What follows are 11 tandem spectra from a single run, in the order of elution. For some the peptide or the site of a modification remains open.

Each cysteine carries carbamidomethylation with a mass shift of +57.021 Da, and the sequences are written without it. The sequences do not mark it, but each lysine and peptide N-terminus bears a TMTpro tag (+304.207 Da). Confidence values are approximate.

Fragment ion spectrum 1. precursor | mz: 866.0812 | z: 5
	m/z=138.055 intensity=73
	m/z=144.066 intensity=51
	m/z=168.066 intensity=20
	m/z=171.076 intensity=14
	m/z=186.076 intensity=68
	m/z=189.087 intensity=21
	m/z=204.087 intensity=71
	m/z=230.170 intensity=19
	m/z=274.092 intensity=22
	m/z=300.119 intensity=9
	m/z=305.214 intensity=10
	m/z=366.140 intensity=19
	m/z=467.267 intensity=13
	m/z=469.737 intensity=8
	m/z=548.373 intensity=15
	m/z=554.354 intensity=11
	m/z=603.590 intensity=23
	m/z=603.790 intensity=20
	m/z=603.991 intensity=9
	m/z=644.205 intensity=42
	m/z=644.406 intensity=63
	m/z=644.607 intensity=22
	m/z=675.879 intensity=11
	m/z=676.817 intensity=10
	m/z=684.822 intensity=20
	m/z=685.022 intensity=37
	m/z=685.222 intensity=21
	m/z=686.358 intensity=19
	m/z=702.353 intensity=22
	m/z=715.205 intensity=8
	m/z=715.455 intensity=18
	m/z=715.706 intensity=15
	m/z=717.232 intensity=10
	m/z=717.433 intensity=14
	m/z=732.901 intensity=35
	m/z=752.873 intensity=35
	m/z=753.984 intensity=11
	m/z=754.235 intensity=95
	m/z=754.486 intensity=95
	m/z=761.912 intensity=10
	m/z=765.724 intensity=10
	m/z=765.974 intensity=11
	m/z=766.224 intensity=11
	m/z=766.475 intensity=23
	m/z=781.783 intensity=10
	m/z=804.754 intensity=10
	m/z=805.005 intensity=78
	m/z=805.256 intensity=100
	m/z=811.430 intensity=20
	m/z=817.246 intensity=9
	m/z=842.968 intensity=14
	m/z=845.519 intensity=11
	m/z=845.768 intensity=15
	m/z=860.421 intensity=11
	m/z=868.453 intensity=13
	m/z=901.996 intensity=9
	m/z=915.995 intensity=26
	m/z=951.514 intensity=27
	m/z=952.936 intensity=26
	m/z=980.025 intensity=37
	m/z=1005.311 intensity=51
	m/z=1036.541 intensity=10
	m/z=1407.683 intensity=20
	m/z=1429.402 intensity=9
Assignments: none
Candidate: no confident match
Observed mass: 4325.370 Da

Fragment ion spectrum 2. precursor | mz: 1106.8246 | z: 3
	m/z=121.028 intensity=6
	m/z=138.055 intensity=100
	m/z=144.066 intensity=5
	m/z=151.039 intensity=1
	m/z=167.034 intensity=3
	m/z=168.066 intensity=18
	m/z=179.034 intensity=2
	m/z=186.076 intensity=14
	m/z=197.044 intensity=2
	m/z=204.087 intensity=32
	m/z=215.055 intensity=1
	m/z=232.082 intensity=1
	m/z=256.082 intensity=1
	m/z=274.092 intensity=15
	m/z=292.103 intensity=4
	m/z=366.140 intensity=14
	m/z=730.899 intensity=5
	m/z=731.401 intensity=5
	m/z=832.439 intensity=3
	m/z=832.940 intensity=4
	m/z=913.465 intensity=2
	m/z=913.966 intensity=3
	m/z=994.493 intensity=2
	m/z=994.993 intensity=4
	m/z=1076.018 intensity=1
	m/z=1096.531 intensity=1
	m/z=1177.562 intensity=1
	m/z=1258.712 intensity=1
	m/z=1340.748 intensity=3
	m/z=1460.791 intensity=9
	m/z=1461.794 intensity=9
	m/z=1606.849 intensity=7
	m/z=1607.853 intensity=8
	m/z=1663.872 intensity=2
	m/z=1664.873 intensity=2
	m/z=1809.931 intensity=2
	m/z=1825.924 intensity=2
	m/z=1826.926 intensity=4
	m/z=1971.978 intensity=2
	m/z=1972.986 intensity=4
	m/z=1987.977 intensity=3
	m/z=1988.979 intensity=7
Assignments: none
Candidate: no reliable match
Observed mass: 3317.452 Da

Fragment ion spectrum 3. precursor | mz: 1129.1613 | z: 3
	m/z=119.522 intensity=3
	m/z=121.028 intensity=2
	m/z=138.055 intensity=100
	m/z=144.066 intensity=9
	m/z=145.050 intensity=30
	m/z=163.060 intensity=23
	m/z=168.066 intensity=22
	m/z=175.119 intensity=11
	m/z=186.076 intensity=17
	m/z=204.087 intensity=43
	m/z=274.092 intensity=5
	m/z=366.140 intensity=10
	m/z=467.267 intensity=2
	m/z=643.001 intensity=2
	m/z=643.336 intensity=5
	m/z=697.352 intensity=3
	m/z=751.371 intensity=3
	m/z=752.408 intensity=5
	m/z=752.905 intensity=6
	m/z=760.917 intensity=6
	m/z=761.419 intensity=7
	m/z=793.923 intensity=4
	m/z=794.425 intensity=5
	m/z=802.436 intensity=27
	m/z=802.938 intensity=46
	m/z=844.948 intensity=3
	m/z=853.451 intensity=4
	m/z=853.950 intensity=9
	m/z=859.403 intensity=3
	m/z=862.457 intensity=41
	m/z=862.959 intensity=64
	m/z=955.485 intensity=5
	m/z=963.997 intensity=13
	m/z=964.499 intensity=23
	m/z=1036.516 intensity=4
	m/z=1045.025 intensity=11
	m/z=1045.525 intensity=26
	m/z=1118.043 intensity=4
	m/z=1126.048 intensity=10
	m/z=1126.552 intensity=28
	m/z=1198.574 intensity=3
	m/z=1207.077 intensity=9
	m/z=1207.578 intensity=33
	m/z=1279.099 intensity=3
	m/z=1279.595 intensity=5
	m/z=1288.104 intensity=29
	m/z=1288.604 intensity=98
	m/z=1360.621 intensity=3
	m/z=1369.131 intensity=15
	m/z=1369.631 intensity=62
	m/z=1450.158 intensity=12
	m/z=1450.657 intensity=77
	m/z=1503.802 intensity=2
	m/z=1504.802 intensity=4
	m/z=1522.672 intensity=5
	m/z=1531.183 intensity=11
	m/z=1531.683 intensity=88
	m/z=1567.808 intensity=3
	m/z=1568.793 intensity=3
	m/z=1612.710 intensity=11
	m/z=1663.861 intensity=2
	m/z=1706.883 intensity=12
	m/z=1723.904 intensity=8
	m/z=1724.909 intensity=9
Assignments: none
Candidate: not identified
Observed mass: 3384.462 Da

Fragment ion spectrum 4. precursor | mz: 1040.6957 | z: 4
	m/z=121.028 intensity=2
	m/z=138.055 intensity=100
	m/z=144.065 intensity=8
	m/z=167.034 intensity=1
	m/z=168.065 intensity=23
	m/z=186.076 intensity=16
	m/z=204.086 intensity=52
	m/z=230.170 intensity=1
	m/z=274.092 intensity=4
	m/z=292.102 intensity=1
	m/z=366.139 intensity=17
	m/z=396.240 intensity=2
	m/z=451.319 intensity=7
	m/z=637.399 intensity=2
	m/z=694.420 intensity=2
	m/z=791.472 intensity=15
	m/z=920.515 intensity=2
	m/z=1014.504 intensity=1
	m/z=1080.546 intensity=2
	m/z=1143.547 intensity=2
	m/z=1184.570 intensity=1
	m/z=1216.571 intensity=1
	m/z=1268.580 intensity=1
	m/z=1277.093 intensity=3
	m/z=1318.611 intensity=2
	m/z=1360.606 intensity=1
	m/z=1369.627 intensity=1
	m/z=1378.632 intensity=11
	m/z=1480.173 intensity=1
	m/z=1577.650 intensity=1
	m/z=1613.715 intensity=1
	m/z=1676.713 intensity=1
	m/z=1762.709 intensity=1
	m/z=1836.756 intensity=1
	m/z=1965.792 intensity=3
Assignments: 451.319 -> y1 +K, 637.399 -> y2 +W, 694.420 -> y3 +G, 791.472 -> y4 +P, 396.240 -> y4^2, 920.515 -> y5 +E, 1080.546 -> y6 +C, 1613.715 -> y11, 1762.709 -> b13, 138.055 -> HexNAc fragment, 144.065 -> HexNAc fragment, 168.065 -> HexNAc-2H2O, 186.076 -> HexNAc-H2O, 204.086 -> HexNAc, 366.139 -> HexHexNAc, 1277.093 -> Y0^2, 1480.173 -> Y2^2
Candidate: GNFSTEGCGCVCEPGWK plus an N-glycan near 1607 Da; its composition is open (prob. 0.90)
Observed mass: 4158.754 Da

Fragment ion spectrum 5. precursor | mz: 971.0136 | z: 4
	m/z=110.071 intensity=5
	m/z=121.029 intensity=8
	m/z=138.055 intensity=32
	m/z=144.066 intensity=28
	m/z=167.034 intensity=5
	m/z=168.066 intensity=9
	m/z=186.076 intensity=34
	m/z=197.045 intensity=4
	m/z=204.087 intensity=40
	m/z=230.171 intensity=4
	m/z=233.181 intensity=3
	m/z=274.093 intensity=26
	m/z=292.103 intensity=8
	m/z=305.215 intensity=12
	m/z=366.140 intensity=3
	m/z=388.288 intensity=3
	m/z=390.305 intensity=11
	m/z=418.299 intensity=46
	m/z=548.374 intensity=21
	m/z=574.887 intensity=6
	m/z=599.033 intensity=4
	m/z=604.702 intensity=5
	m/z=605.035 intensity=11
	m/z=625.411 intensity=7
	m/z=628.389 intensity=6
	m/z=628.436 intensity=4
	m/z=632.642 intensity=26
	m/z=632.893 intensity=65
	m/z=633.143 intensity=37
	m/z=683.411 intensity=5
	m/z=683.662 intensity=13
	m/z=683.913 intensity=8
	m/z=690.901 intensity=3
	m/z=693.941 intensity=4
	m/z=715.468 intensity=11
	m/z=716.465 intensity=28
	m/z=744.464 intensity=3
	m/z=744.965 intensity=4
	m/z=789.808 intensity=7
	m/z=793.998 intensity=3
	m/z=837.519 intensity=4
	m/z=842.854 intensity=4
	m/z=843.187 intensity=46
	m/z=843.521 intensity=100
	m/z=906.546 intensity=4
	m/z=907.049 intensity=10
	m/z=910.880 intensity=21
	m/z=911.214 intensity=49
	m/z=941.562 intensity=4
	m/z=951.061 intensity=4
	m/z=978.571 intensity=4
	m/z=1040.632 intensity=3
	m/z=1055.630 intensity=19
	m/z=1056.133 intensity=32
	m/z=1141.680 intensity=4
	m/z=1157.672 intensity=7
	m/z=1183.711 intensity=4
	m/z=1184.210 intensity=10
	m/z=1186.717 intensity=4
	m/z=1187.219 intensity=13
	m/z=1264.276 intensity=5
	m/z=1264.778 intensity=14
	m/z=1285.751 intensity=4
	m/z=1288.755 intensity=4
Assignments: 548.374 -> y2 +PK, 716.465 -> y4 +PA, 574.887 -> y5^2 +K, 625.411 -> y6^2 +T, 693.941 -> y7^2 +H, 744.464 -> y8^2 +T, 793.998 -> y9^2 +V, 907.049 -> y11^2 +PE, 605.035 -> y11^3, 1055.630 -> y14^2 +PLS, 418.299 -> b1 +I, 628.436 -> b3 +PL, 715.468 -> b4 +S, 941.562 -> b6 +PE, 1040.632 -> b7 +V, 1141.680 -> b8 +T, 906.546 -> b11^2 +HTK, 604.702 -> b11^3, 390.305 -> a1, 138.055 -> HexNAc fragment, 144.066 -> HexNAc fragment, 168.066 -> HexNAc-2H2O, 186.076 -> HexNAc-H2O, 204.087 -> HexNAc, 274.093 -> NeuAc-H2O, 292.103 -> NeuAc, 366.140 -> HexHexNAc, 632.642 -> Y0^4, 683.411 -> Y1^4, 843.187 -> Y0^3, 910.880 -> Y1^3, 1264.276 -> Y0^2, 110.071 -> H immonium, 305.215 -> whole tag, 632.893 -> Y0^4+i, 633.143 -> Y0^4+2i, 683.662 -> Y1^4+i, 683.913 -> Y1^4+2i, 744.965 -> y8^2+i, 843.521 -> Y0^3+i, 911.214 -> Y1^3+i, 1056.133 -> y14^2+i, 1264.778 -> Y0^2+i
Candidate: IPLSPEVTHTKPAPK, carrying O-linked sugar of composition HexNAc3Hex1NeuAc2 (+1353.482 Da) at an undetermined site (prob. 0.90)
Observed mass: 3880.025 Da

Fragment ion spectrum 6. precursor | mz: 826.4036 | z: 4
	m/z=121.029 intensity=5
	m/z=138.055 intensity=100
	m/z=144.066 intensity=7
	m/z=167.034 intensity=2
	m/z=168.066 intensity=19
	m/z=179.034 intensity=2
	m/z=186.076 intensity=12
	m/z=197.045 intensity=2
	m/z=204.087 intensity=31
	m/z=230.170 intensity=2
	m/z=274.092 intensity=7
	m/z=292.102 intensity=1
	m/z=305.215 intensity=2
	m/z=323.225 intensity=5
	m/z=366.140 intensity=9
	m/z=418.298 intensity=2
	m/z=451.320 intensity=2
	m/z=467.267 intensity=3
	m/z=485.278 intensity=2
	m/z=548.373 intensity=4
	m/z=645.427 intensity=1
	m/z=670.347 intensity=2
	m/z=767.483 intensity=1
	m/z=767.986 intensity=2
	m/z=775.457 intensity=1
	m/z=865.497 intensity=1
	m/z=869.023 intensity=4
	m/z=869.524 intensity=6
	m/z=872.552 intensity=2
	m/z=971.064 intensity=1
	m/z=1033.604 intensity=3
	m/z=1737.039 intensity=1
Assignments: 451.320 -> y1 +K, 418.298 -> b1 +L, 645.427 -> b3 +LN, 872.552 -> b5 +IN, 138.055 -> HexNAc fragment, 144.066 -> HexNAc fragment, 168.066 -> HexNAc-2H2O, 186.076 -> HexNAc-H2O, 204.087 -> HexNAc, 366.140 -> HexHexNAc, 767.483 -> Y0^2, 869.023 -> Y1^2, 1737.039 -> Y1, 305.215 -> whole tag, 767.986 -> Y0^2+i, 869.524 -> Y1^2+i
Candidate: LLNINPNK with an N-glycan of about 1769 Da, composition not settled (prob. 0.90)
Observed mass: 3301.585 Da

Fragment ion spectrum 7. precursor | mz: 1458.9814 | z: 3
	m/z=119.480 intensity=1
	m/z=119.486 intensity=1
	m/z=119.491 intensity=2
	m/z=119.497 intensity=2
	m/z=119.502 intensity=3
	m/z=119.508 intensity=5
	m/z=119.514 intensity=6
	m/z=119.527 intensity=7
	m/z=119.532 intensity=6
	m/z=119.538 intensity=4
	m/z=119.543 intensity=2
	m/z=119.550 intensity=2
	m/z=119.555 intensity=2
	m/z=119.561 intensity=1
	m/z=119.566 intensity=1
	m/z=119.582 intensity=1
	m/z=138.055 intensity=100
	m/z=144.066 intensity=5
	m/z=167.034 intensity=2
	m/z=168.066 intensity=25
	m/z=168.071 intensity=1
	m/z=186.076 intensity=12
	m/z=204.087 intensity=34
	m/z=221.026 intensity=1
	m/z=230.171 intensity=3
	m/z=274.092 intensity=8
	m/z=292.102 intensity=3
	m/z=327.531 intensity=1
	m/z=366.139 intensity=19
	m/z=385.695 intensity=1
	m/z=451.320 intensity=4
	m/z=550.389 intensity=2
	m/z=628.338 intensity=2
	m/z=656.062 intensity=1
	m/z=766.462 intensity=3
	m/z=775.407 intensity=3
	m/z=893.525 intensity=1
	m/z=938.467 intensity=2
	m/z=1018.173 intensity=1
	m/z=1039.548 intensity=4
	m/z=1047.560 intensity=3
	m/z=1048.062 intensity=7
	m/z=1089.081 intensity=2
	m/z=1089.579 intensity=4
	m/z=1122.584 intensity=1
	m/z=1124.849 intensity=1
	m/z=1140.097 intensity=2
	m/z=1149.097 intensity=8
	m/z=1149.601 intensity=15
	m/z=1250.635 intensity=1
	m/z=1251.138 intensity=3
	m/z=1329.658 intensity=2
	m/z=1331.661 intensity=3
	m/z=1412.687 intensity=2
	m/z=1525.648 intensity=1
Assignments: 451.320 -> y1 +K, 550.389 -> y2 +V, 766.462 -> y4 +SE, 628.338 -> b3 +EGH, 775.407 -> b4 +F, 938.467 -> b5 +Y, 138.055 -> HexNAc fragment, 144.066 -> HexNAc fragment, 168.066 -> HexNAc-2H2O, 186.076 -> HexNAc-H2O, 204.087 -> HexNAc, 274.092 -> NeuAc-H2O, 292.102 -> NeuAc, 366.139 -> HexHexNAc, 1047.560 -> Y0^2, 1149.097 -> Y1^2, 1250.635 -> Y2^2, 1331.661 -> Y3^2, 1412.687 -> Y4^2, 1048.062 -> Y0^2+i, 1149.601 -> Y1^2+i, 1251.138 -> Y2^2+i
Candidate: EGHFYYN(+2278.81)ISEVK at M+2 (prob. 0.90)
Elemental formula: C172[13C]14H288N24[15N]4O90 | Intensity explained: 78% | Observed mass: 4373.922 Da (M+2 peak)

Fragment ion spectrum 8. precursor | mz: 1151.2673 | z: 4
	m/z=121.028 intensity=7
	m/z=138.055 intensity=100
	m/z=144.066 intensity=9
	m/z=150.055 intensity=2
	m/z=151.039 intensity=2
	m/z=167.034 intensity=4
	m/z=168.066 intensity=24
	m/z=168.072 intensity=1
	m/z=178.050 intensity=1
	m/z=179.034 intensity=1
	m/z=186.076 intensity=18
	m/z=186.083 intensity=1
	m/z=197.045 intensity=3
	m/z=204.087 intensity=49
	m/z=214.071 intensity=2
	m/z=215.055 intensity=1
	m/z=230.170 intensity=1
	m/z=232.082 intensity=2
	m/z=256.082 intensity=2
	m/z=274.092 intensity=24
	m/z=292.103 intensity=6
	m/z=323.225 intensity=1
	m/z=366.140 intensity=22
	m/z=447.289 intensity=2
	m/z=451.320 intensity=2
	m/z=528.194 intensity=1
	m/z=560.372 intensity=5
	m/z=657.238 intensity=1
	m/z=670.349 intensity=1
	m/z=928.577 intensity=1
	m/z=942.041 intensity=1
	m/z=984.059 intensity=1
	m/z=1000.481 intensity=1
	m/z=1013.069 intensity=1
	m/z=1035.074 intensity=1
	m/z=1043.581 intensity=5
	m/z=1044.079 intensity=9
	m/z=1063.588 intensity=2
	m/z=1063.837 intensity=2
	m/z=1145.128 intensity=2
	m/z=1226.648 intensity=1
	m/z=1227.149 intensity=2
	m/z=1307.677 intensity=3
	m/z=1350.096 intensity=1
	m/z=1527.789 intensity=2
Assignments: 451.320 -> y1 +K, 1226.648 -> y9, 447.289 -> b2 +AA, 560.372 -> b3 +I, 928.577 -> b7, 138.055 -> HexNAc fragment, 144.066 -> HexNAc fragment, 168.066 -> HexNAc-2H2O, 186.076 -> HexNAc-H2O, 204.087 -> HexNAc, 366.140 -> HexHexNAc, 528.194 -> Hex2HexNAc, 942.041 -> Y0^2, 1043.581 -> Y1^2, 1145.128 -> Y2^2, 1044.079 -> Y1^2+i
Candidate: AAIPSALDTNSSK plus an N-glycan near 2718 Da; its composition is open, taking the precursor as the M+1 isotope peak (prob. 0.90)
Observed mass: 4601.040 Da

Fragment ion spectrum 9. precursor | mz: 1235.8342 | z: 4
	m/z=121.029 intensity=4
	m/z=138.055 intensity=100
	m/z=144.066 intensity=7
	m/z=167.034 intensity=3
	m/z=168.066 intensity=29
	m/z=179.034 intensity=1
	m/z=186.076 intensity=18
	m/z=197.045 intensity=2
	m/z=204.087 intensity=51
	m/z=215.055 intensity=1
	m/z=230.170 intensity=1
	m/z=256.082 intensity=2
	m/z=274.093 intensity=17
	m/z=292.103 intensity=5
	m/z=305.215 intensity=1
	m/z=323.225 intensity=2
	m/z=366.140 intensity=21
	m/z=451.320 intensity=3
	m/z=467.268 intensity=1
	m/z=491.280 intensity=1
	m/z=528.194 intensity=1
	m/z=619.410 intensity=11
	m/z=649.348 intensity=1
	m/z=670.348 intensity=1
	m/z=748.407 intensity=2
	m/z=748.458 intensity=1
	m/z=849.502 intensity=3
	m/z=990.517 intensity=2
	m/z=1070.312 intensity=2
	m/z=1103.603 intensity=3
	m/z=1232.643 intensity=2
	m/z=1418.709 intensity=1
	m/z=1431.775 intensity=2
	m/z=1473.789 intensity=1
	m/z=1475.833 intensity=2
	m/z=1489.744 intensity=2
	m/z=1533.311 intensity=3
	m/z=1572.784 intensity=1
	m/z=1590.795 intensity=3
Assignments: 451.320 -> y1 +K, 619.410 -> y3 +PA, 748.458 -> y4 +E, 849.502 -> y5 +T, 491.280 -> b2 +AD, 649.348 -> b4 +GT, 990.517 -> b7 +VNQ, 1103.603 -> b8 +I, 1232.643 -> b9 +E, 1418.709 -> b11 +GE, 1489.744 -> b12 +A, 1590.795 -> b13 +T, 1572.784 -> b13-H2O, 138.055 -> HexNAc fragment, 144.066 -> HexNAc fragment, 168.066 -> HexNAc-2H2O, 186.076 -> HexNAc-H2O, 204.087 -> HexNAc, 366.140 -> HexHexNAc, 528.194 -> Hex2HexNAc, 1431.775 -> Y0^2, 1533.311 -> Y1^2, 305.215 -> whole tag
Candidate: ADGTVNQIEGEATPVNLTEPAK, glycosylated (about 2077 Da of glycan, composition uncertain), taking the precursor as the M+1 isotope peak (prob. 0.90)
Observed mass: 4939.308 Da

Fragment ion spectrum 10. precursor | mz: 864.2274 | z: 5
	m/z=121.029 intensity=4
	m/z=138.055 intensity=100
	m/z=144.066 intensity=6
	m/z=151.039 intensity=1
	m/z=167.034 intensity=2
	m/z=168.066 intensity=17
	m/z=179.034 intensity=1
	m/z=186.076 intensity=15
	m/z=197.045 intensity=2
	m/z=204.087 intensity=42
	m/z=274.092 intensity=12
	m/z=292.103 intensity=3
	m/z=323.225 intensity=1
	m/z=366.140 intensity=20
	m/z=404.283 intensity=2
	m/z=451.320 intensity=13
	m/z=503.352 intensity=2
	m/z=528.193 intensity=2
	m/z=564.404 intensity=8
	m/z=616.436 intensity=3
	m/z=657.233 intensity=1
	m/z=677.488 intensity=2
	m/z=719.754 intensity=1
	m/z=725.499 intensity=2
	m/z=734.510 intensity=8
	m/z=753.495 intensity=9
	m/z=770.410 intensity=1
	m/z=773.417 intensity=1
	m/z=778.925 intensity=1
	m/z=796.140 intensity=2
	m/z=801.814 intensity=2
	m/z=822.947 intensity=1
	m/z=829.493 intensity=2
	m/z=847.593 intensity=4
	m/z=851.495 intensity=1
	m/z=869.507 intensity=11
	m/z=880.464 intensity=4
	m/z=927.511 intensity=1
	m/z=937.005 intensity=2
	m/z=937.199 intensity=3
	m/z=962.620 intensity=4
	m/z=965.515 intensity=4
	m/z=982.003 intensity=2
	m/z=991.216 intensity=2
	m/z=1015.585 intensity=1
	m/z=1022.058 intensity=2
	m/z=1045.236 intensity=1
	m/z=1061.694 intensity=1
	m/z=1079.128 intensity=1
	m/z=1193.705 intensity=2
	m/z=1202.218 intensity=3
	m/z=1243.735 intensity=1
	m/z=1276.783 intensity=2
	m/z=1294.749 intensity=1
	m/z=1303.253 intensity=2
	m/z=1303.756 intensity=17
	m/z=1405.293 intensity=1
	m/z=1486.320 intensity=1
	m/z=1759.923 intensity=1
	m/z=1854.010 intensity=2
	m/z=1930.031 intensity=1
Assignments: 451.320 -> y1 +K, 564.404 -> y2 +I, 677.488 -> y3 +L, 734.510 -> y4 +G, 847.593 -> y5 +I, 962.620 -> y6 +D, 1061.694 -> y7 +V, 1276.783 -> y9 +SQ, 404.283 -> b1 +V, 503.352 -> b2 +V, 616.436 -> b3 +L, 753.495 -> b4 +H, 778.925 -> b11^2, 770.410 -> b11-NH3^2, 725.499 -> a4, 138.055 -> HexNAc fragment, 144.066 -> HexNAc fragment, 168.066 -> HexNAc-2H2O, 186.076 -> HexNAc-H2O, 204.087 -> HexNAc, 274.092 -> NeuAc-H2O, 292.103 -> NeuAc, 366.140 -> HexHexNAc, 528.193 -> Hex2HexNAc, 657.233 -> HexHexNAcNeuAc, 801.814 -> Y0^3, 869.507 -> Y1^3, 937.199 -> Y2^3, 991.216 -> Y3^3, 1045.236 -> Y4^3, 1202.218 -> Y0^2, 1303.756 -> Y1^2, 1405.293 -> Y2^2, 1486.320 -> Y3^2
Candidate: VVLHPN(+1913.68)YSQVDIGLIK (prob. 0.90)
Elemental formula: C172[13C]14H304N28[15N]4O82 | Intensity explained: 87% | Observed mass: 4316.101 Da

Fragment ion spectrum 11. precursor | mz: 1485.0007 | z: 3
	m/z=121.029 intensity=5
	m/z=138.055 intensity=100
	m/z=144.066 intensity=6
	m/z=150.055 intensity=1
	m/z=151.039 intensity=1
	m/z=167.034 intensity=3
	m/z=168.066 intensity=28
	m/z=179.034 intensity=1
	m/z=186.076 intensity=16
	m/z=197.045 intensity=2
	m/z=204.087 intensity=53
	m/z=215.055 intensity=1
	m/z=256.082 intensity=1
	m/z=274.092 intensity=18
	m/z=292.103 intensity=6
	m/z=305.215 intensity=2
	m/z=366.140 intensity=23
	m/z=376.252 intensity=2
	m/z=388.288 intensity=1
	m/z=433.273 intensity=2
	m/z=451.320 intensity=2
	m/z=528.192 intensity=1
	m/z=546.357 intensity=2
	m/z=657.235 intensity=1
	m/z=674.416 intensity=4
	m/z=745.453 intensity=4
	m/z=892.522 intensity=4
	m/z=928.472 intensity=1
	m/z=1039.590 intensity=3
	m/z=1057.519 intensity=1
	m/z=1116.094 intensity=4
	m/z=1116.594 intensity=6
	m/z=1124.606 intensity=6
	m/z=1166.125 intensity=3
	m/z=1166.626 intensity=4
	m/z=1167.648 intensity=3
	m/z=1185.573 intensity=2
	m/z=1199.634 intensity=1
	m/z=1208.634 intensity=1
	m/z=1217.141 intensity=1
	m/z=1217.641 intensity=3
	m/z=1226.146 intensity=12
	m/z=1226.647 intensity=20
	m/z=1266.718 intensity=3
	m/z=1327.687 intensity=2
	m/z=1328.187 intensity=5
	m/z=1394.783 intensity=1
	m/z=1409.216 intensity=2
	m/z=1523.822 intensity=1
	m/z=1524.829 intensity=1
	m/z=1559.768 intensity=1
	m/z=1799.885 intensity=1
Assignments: 451.320 -> y1 +K, 376.252 -> b1 +A, 433.273 -> b2 +G, 546.357 -> b3 +L, 674.416 -> b4 +Q, 745.453 -> b5 +A, 892.522 -> b6 +F, 1039.590 -> b7 +F, 1167.648 -> b8 +Q, 1266.718 -> b9 +V, 1394.783 -> b10 +Q, 1523.822 -> b11 +E, 928.472 -> y13-NH3^2, 138.055 -> HexNAc fragment, 144.066 -> HexNAc fragment, 168.066 -> HexNAc-2H2O, 186.076 -> HexNAc-H2O, 204.087 -> HexNAc, 274.092 -> NeuAc-H2O, 292.103 -> NeuAc, 366.140 -> HexHexNAc, 528.192 -> Hex2HexNAc, 657.235 -> HexHexNAcNeuAc, 1124.606 -> Y0^2, 1226.146 -> Y1^2, 1327.687 -> Y2^2, 305.215 -> whole tag, 1226.647 -> Y1^2+i, 1328.187 -> Y2^2+i, 1524.829 -> b11+i
Candidate: AGLQAFFQVQECN(+2204.77)K (prob. 0.90)
Elemental formula: C172[13C]14H296N28[15N]4O89S | Intensity explained: 88% | Observed mass: 4451.980 Da

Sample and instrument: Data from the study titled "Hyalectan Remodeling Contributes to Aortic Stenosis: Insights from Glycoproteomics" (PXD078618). The sample originates from Homo sapiens. Recorded for this sample: material: aortic valve leaflet; extract: guanidine HCl extract, glycopeptide enriched (HILIC-Z); multiplexed groups: control valve, noncalcified and calcified regions of diseased valve, pooled reference. Digestion enzyme: trypsin. Fragment spectra were generated by HCD and measured on Orbitrap Ascend.